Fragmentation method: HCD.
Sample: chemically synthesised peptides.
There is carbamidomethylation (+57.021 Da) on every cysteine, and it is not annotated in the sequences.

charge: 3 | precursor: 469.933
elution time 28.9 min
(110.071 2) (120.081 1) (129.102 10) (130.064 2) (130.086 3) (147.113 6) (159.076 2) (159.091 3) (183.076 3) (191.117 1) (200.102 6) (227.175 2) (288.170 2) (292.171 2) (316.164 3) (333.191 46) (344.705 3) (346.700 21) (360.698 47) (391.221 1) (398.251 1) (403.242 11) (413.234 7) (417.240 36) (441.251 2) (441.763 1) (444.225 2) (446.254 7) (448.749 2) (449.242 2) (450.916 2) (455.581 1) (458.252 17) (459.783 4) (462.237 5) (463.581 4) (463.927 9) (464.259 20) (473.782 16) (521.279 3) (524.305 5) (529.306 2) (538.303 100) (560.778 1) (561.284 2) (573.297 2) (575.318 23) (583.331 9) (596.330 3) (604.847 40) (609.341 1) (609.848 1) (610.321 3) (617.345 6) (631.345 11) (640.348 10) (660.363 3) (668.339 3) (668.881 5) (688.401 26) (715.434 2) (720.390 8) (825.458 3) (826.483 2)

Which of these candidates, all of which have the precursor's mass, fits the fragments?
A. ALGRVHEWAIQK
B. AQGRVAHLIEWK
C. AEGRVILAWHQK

Answer: B
Per candidate, the matched b and y ions number 4 for A, 20 for B and 3 for C.

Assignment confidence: secure, 99%
Assignments: {"imm(H)": 110.071, "y_1-H2O": 129.102, "y_1-NH3": 130.086, "y_1": 147.113, "imm(W)": 159.091, "b_2-NH3": 183.076, "b_2": 200.102, "LI internal": 227.175, "b_6(2+)": 292.171, "y_2-NH3": 316.164, "y_2": 333.191, "y_5(2+)": 344.705, "b_7(2+)": 360.698, "y_6(2+)": 413.234, "b_8(2+)": 417.240, "y_3-H2O": 444.225, "y_11(3+)": 446.254, "y_7(2+)": 448.749, "y_3": 462.237, "precursor-H2O(3+)": 463.927, "precursor-NH3(3+)": 464.259, "b_9(2+)": 473.782, "b_10(2+)": 538.303, "y_4": 575.318, "b_6": 583.331, "y_10-NH3(2+)": 596.330, "y_10(2+)": 604.847, "b_11(2+)": 631.345, "y_11-NH3(2+)": 660.363, "y_11(2+)": 668.881, "y_5": 688.401, "b_7": 720.390, "y_6": 825.458}